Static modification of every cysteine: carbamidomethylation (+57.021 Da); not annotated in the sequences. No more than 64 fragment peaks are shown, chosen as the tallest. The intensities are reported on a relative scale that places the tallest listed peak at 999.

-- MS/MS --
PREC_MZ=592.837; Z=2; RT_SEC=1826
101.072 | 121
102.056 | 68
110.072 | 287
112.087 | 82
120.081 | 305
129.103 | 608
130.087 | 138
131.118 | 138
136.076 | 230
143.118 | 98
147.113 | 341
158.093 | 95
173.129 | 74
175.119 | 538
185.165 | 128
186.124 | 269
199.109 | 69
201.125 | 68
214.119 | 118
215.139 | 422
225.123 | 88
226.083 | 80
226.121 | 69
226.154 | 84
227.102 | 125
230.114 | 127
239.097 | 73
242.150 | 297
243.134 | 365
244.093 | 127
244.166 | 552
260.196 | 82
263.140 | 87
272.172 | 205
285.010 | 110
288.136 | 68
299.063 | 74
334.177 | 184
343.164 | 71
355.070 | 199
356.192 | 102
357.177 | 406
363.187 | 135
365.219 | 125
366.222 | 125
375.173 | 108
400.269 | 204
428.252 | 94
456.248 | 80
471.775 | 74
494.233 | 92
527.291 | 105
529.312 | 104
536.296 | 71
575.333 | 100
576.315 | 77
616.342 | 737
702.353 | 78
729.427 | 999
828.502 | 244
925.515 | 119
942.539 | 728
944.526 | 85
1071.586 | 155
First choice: IQ(deam)NVLSEKPR
Match confidence: near certain
Close rivals: -
PTMs: deamidation on Q2
Calculated monoisotopic mass: 1183.6561 Da
Matched intensity: 56%
Backbone bonds with an ion: 9 of 9
From protein: Serum paraoxonase/lactonase 3 (PON3, Q15166)
Location: 306-315
Protein's organism: Homo sapiens
Neutral mass: 1183.659 Da
Stretches of unproven order: none
Fragment annotation:
ion	m/z
E immonium	102.056
R-NH3 immonium	112.087
y1-NH3+	158.093
LS-CO internal	173.129
y1+	175.119
NV-CO internal	186.124
LS internal	201.125
NV internal	214.119
a2+	215.139
b2-H2O+	225.123
KP internal	226.154
b2+	243.134
Q(deam)N internal	244.093
y2+	272.172
Q(deam)NV internal	343.164
b3+	357.177
y6++	365.219
y3+	400.269
a4+	428.252
b4+	456.248
y8++	471.775
y9-H2O++	527.291
y4+	529.312
y9++	536.296
y5+	616.342
y6+	729.427
y7+	828.502
y8-NH3+	925.515
y8+	942.539
y9+	1071.586

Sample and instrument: organism=Homo sapiens. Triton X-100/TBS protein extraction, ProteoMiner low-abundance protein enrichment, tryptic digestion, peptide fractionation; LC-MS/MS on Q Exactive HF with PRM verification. Conditions of this sample: material: liver tissue; method: LC-MS/MS, Q Exactive HF. Cleaved with trypsin. Fragmentation technique: HCD.